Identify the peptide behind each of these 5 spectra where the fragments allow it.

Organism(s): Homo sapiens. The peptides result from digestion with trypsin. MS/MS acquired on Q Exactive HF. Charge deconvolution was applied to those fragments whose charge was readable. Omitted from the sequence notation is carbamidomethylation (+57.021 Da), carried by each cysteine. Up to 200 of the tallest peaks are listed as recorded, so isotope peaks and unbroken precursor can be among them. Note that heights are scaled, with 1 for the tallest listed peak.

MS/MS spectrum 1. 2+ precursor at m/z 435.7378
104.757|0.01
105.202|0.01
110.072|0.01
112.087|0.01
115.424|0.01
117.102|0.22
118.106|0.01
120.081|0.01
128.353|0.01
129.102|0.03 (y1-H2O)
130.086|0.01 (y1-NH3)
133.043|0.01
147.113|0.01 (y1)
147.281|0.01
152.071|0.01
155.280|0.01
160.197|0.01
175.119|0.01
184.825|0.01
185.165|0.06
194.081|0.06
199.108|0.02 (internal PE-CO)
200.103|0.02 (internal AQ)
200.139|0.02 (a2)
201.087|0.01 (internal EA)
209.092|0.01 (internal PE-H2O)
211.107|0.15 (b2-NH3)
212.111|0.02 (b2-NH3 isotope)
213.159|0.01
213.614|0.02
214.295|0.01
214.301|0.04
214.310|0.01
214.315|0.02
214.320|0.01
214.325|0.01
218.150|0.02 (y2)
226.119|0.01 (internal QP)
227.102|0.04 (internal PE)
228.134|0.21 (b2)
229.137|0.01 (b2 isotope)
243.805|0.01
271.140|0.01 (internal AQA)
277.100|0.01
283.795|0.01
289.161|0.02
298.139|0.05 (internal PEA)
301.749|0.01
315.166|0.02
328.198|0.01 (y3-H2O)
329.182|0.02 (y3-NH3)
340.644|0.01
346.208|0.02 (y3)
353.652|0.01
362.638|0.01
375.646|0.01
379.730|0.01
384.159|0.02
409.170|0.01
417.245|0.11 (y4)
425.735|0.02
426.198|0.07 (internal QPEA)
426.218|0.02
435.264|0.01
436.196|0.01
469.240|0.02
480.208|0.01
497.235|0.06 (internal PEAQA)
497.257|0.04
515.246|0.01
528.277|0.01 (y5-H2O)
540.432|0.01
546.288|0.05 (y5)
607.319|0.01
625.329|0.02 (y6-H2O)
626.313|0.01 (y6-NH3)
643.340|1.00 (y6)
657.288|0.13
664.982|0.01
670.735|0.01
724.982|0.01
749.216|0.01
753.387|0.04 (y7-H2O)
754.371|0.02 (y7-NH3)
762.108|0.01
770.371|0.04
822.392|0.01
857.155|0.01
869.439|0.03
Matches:
  VQPEAQAK, high
Modifications: none | Elemental formula: C37H63N11O13 | Source protein: Proteasome activator complex subunit 1 (PSME1, Q06323)

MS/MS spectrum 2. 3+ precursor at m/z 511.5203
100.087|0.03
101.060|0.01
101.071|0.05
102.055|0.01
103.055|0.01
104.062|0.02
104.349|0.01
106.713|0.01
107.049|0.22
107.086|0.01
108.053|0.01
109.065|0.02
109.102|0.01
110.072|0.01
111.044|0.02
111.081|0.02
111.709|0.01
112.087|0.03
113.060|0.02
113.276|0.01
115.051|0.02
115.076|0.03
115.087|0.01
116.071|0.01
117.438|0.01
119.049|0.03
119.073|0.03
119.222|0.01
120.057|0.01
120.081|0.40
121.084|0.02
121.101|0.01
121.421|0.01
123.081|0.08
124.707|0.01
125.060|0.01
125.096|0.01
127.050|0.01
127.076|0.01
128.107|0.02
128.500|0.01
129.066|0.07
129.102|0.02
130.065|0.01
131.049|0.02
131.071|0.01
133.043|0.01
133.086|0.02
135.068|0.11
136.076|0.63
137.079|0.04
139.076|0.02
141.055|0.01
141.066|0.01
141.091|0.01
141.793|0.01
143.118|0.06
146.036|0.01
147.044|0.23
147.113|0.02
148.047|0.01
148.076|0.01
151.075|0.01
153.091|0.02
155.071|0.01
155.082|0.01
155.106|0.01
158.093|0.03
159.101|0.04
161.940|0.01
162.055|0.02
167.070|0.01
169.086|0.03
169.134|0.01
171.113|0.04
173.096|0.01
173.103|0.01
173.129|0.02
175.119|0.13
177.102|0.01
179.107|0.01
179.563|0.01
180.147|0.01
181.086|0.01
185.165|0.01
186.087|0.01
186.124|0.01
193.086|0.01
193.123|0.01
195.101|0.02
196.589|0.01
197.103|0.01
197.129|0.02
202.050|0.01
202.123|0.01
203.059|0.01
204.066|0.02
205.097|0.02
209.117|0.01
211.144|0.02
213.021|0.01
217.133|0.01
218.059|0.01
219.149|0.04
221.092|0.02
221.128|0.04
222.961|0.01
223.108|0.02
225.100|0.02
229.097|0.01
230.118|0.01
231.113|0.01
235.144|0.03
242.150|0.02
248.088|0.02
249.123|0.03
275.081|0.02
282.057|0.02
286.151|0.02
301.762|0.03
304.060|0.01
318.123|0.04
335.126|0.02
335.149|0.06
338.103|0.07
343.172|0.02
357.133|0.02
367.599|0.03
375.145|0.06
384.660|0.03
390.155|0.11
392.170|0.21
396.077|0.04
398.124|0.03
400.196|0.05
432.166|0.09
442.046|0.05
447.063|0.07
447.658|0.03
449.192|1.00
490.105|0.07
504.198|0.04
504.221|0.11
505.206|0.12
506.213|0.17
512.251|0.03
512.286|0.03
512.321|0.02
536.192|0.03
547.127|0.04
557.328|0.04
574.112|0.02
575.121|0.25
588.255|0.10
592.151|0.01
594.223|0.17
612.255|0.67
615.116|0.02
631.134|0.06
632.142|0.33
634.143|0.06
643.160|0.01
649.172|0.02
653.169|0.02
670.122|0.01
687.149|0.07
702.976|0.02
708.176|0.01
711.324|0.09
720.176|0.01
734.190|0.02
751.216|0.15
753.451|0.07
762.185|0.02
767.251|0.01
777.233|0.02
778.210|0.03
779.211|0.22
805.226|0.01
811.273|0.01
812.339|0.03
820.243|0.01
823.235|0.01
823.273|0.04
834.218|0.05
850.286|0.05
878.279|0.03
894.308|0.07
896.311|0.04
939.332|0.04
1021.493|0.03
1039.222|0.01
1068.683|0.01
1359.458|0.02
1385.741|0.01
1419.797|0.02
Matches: none found

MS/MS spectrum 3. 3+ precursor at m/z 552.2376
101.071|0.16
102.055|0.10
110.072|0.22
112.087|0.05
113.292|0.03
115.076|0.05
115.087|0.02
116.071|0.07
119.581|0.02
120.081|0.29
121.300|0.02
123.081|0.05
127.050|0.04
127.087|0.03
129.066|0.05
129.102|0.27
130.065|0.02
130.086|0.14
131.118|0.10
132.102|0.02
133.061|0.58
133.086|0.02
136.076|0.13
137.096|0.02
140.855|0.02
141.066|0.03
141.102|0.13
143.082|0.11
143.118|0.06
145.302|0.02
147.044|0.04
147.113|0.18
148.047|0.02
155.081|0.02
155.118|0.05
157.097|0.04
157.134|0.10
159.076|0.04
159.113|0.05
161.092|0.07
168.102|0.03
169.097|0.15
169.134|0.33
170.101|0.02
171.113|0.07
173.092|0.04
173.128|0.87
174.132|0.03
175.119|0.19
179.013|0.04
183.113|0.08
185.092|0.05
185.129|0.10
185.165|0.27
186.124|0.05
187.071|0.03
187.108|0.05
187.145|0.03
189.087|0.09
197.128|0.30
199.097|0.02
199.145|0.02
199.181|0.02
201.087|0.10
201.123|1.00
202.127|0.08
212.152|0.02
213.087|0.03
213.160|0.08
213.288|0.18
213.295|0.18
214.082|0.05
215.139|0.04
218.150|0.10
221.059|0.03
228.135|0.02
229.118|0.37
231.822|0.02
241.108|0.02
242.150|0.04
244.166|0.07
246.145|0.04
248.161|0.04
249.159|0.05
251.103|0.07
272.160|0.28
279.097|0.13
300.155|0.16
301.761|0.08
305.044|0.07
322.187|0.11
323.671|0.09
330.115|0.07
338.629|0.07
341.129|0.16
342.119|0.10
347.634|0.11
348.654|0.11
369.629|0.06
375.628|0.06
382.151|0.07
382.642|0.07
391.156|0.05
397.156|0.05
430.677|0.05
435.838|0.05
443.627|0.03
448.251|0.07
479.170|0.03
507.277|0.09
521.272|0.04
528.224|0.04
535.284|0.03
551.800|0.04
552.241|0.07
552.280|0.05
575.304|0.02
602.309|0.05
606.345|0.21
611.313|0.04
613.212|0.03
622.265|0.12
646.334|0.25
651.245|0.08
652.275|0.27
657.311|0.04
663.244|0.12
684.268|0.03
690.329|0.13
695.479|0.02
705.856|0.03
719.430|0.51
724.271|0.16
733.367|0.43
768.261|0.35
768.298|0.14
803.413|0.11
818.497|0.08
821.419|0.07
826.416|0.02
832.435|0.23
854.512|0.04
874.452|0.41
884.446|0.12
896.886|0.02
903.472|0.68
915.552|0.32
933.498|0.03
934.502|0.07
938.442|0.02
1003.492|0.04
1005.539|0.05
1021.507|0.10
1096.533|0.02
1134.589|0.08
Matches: unassigned

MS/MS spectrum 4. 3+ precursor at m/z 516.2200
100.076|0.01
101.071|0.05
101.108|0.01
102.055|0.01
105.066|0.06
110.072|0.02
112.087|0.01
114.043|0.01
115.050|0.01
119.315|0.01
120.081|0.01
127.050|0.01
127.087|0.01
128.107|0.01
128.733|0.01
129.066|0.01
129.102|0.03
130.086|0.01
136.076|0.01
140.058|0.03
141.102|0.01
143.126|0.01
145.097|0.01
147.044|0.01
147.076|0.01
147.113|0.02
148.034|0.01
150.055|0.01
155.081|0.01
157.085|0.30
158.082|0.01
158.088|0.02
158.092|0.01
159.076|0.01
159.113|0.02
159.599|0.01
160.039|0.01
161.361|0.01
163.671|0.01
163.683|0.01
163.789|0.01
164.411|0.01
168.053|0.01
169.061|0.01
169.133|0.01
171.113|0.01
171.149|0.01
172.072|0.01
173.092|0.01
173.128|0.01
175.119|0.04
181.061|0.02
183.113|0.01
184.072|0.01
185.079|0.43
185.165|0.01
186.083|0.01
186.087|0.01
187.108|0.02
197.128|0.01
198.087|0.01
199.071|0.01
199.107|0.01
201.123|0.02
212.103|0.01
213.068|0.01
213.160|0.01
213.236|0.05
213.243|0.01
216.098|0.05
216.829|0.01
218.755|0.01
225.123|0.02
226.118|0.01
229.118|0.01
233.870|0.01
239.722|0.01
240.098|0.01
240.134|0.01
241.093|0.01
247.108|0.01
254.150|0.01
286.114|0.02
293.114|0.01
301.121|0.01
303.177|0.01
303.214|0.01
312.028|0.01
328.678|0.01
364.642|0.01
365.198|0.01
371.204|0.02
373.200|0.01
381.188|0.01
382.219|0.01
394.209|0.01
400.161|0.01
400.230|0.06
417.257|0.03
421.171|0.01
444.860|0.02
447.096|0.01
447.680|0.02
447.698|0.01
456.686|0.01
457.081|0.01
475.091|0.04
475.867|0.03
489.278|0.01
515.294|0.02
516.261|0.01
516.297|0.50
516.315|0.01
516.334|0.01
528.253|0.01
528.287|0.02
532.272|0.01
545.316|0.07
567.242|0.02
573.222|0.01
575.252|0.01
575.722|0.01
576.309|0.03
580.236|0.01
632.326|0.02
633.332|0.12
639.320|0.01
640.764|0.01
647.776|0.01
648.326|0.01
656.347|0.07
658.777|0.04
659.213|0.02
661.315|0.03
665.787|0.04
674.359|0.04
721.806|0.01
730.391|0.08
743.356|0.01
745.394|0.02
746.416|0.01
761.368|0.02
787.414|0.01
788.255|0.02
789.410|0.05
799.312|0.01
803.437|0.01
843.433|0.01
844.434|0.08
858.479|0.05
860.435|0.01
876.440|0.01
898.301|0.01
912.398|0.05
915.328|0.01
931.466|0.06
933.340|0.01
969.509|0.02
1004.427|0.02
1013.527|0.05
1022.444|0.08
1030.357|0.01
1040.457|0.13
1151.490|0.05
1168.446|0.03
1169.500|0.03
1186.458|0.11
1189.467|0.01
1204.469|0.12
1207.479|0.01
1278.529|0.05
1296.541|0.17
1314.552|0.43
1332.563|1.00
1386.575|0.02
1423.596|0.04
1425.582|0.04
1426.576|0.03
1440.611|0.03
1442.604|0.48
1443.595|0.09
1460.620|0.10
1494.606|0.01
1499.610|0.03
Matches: unassigned

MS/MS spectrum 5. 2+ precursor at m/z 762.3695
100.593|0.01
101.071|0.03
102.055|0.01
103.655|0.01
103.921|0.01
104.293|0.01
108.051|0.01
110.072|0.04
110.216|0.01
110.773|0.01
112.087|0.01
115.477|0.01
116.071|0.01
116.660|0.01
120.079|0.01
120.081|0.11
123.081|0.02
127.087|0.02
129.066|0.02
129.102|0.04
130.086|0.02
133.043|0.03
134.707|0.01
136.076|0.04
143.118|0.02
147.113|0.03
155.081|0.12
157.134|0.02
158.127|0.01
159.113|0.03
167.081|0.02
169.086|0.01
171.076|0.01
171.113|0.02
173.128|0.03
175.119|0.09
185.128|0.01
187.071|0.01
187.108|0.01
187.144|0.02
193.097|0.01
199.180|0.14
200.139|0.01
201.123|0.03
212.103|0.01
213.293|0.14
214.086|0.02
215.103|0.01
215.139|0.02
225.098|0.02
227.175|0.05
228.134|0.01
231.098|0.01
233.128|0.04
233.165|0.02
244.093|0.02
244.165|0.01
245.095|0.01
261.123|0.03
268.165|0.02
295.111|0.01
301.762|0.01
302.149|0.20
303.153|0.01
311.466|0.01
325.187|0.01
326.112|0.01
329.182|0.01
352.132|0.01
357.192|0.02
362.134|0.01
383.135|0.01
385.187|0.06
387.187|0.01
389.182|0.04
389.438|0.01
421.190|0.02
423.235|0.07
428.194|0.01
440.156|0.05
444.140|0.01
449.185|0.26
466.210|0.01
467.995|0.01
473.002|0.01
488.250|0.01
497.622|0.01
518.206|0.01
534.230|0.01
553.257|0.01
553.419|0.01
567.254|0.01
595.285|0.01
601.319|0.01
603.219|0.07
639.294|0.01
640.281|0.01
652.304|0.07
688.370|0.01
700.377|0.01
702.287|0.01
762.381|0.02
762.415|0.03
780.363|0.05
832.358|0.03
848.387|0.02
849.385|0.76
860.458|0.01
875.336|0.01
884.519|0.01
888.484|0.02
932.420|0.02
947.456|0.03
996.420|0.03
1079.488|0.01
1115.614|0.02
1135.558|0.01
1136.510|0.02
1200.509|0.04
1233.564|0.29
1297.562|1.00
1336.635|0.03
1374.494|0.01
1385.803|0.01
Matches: none found